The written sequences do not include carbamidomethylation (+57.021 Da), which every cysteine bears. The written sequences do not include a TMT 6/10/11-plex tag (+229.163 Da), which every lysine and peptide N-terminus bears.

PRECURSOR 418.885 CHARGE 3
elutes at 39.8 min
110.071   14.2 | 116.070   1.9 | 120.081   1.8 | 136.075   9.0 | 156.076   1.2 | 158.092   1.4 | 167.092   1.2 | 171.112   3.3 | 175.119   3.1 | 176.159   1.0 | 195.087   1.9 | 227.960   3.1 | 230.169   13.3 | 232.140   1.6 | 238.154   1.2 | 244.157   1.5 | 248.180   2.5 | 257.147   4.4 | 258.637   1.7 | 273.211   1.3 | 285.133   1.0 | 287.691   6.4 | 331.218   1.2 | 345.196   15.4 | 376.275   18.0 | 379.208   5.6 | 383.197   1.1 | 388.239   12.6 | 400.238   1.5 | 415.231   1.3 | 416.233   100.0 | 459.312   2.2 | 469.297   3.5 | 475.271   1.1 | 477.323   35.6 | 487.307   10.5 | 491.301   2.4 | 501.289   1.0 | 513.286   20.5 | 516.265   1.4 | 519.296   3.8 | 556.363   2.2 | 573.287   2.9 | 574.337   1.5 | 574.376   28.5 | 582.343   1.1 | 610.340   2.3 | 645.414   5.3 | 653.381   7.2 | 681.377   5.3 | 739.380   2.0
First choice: TSTYGHFGR, 0.90
PTMs: only the fixed ones | Molecular formula: C53[13C]4H84N15[15N]O16 | Calculated mass: 1253.6356 Da | Matched intensity: 18% | Cleavages seen: 7 of 8 | Neutral mass: 1253.633 Da | Residues whose order the peaks leave open: S2-T3
Peak labels:
110.071	imm(H)
120.081	imm(F)
136.075	imm(Y)
158.092	y1-NH3+
175.119	y1+
230.169	whole tag
232.140	y2+
258.637	y4++
331.218	b1+
379.208	y3+
400.238	b2-H2O+
491.301	a3+
501.289	b3-H2O+
516.265	y4+
519.296	b3+
573.287	y5+
739.380	b5+

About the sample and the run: The sample was taken from Drosophila melanogaster. Sample conditions: material: embryos; time: 18-24 h after egg laying; extract: anti-HA immunoprecipitation; mixed conditions: BRWD3-HA IP and Oregon-R control IP, 3 replicates each. The protease here was trypsin. Fragmentation by HCD; spectra measured on Orbitrap Fusion.